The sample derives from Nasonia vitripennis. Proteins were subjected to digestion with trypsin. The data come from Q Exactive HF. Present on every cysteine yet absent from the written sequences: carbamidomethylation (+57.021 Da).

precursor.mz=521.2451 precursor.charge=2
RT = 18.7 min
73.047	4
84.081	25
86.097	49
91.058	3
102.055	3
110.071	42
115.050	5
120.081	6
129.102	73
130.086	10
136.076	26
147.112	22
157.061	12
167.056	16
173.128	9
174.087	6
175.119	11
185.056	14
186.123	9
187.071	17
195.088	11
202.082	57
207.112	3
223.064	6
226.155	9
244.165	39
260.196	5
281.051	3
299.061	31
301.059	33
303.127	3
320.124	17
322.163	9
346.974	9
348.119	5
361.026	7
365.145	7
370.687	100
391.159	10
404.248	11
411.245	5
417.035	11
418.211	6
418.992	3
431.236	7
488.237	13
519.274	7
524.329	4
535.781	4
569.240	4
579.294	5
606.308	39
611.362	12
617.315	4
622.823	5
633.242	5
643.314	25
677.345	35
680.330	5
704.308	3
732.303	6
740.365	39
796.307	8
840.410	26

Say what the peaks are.
129.102 y(1)-H2O
202.082 b(2)
86.097 L/I immonium
606.308 y(6)
677.345 y(7)
136.076 Y immonium
840.410 y(8)
84.081 K-NH3 immonium
147.112 y(1)
185.056 b(2)-NH3
404.248 y(4)
130.086 y(1)-NH3
365.145 b(3)
519.274 y(5)
174.087 a(2)
348.119 b(3)-NH3
260.196 y(2)

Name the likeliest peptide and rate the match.
SNYASDGSIK
Est. probability: 99%
Other contenders: none found

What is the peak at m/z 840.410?
m/z 840.410 is identified as y(8), representing the last 8 residues (YASDGSIK), charge 1+.

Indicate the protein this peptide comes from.
Apolipophorins (A0A7M7T6M4), residues 2623 to 2632 (other genes whose proteins hold it: 4).

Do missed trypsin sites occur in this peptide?
No site was missed.